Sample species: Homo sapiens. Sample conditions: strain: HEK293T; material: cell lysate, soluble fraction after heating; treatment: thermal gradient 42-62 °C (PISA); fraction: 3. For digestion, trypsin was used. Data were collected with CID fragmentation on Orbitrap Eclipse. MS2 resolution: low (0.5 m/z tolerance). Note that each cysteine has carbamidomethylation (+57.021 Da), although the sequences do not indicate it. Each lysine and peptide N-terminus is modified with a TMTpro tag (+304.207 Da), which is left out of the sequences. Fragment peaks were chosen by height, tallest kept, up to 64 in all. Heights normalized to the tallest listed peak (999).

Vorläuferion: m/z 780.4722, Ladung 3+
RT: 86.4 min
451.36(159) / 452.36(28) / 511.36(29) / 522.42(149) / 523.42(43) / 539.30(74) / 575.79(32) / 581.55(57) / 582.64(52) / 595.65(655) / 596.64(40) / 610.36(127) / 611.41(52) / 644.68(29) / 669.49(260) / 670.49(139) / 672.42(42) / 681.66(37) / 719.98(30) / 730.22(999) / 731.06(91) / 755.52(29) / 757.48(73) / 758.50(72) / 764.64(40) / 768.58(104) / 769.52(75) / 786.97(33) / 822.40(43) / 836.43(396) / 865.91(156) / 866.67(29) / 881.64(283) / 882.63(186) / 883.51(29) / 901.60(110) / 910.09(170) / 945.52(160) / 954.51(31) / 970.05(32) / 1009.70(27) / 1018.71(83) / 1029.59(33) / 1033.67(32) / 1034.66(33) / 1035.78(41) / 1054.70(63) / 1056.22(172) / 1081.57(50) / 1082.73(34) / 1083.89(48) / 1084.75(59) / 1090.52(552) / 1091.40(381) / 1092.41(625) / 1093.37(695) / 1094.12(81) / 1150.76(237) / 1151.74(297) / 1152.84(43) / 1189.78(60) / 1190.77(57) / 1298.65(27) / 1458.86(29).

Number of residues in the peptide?
13 residues long.

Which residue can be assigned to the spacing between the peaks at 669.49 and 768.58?
The difference is 99.09, which corresponds to valine (V), residue mass 99.07.

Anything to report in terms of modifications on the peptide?
Modifications to report: none.

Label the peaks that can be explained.
451.36: y1 +K
522.42: y2 +A
669.49: y3 +F
768.58: y4 +V
881.64: y5 +L
1150.76: y8 +PGD
865.91: y10++ +FK
539.30: b2 +PH
610.36: b3 +A
757.48: b4 +F
1189.78: b5 +K
595.65: b5++
672.42: b7++ +PG
1458.86: b8 +D
730.22: b8++
836.43: b10++ +LV
945.52: b12++ +FA
511.36: a2
452.36: y1 isotope
523.42: y2 isotope
611.41: b3 isotope
670.49: y3 isotope
882.63: y5 isotope

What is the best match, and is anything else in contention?
PHAFKPGDLVFAK, 99%